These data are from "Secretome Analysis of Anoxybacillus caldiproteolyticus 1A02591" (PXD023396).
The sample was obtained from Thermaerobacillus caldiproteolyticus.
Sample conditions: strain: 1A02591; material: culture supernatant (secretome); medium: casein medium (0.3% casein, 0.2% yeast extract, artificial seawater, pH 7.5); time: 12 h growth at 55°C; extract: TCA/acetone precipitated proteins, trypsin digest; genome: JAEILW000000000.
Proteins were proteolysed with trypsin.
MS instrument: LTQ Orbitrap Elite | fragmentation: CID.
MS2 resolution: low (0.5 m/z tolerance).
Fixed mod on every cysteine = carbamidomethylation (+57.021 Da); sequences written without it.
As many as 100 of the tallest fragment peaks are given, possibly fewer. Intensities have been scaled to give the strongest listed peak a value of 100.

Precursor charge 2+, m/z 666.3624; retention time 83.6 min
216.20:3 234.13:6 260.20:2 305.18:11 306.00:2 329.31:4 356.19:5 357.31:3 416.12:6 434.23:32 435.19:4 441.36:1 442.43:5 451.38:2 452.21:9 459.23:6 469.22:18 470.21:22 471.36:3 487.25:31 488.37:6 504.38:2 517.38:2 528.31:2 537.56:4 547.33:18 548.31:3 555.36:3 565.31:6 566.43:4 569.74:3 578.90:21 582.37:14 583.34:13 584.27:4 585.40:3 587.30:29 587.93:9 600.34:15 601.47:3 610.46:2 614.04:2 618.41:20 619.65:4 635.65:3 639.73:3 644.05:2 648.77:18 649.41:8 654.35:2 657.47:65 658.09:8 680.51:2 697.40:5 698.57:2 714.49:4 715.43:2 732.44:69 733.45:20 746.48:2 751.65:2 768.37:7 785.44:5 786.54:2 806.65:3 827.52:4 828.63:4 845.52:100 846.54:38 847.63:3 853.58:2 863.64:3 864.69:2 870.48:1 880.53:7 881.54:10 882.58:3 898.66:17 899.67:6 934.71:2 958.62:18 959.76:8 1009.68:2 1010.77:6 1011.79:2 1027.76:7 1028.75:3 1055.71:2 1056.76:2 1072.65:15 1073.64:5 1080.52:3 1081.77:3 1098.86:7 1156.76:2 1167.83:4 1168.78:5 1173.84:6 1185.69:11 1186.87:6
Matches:
1. SATNLLNAIEASK (99%)
Elemental formula: C56H98N16O21 | Precursor error: +0.8 ppm | Share of listed intensity explained: 74% | Residues whose order the peaks leave open: S1-A2
Ions assigned: y(8) = 845.52, y(7) = 732.44, precursor-18(2+) = 657.47, y(8) isotope = 846.54, y(4) = 434.23, b(5) = 487.25, y(11)(2+) = 587.30, b(5)-17 = 470.21, y(7) isotope = 733.45, y(6) = 618.41, y(5) = 547.33, b(5)-18 = 469.22, y(9) = 958.62, b(9) = 898.66, b(6) = 600.34, y(10) = 1072.65, b(6)-18 = 582.37, y(3) = 305.18, b(12) = 1185.69, b(9)-17 = 881.54, y(9) isotope = 959.76, b(8)-17 = 768.37, b(9)-18 = 880.53, a(5) = 459.23, b(12) isotope = 1186.87, y(2) = 234.13, b(5) isotope = 488.37, b(9) isotope = 899.67, y(10) isotope = 1073.64, b(7)-17 = 697.40, b(8) = 785.44, b(4)-18 = 356.19, y(4) isotope = 435.19, y(8)-18 = 827.52, b(6) isotope = 601.47, b(9)-17 isotope = 882.58, y(2)-18 = 216.20, b(11)-18 = 1080.52, y(5) isotope = 548.31, b(5)-17 isotope = 471.36, b(7)-17 isotope = 698.57, y(10)-17 = 1055.71, b(3) = 260.20, b(8) isotope = 786.54